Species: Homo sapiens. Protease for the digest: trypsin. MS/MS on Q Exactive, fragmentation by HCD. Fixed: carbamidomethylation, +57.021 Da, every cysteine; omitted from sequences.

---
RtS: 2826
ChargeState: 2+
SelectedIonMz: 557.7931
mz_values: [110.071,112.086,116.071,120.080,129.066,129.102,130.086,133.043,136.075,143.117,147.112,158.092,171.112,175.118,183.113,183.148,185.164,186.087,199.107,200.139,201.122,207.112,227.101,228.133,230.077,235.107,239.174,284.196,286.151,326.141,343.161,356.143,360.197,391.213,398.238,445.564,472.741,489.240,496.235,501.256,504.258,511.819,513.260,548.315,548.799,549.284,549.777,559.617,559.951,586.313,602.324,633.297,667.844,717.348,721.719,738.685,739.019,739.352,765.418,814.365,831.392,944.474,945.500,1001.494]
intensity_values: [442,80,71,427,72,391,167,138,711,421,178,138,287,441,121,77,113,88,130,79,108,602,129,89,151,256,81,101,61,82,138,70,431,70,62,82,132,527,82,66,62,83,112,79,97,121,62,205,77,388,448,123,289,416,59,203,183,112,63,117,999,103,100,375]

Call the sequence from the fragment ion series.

Precursor m/z = 557.7931, charge = 2+, neutral mass = 1113.572 Da.

With water plus a proton (19.018) as the starting point, the y ladder from the C-terminus reads:
y1 175.118: +156.100 = R
y3 360.197: +185.079 = a gap (could be A + N, or G + Q, in either order)
y4 489.240: +129.043 = E
y5 602.324: +113.084 = L/I
y6 717.348: +115.024 = D
y7 831.392: +114.044 = N
y8 944.474: +113.082 = L/I
y9 1001.494: +57.020 = G
Going from the last y ion to the whole peptide (MH+): 113.08 = L/I

b ions: N-terminus first, starting mass one proton (1.007):
b2 171.112: +170.105 = a gap (could be A + V, or G + L/I, in either order)
b3 284.196: +113.084 = L/I
b4 398.238: +114.042 = N
b5 513.260: +115.022 = D

So far the sequence reads LGLNDLE<185.079>R, with masses in place of the unread parts. I and L are not distinguished.

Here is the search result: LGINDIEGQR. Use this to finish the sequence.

The gap of 185.079 is GQ, calculated 185.080.
Whole peptide: calculated 1113.578 Da, measured 1113.572.

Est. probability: 99%
Ion assignments: {"y1": 175.118, "y3": 360.197, "y4": 489.240, "y5": 602.324, "y6": 717.348, "y7": 831.392, "y8": 944.474, "y8^2": 472.741, "y9": 1001.494, "y9^2": 501.256, "b2": 171.112, "b3": 284.196, "b4": 398.238, "b5": 513.260, "y1-NH3": 158.092, "y2-NH3": 286.151, "y7-NH3": 814.365, "b5-NH3": 496.235, "a2": 143.117, "precursor-NH3^2": 549.284, "int GQ": 186.087, "int IN-CO": 200.139, "int IN": 228.133, "int ND": 230.077, "int IND": 343.161, "imm. R-NH3": 112.086}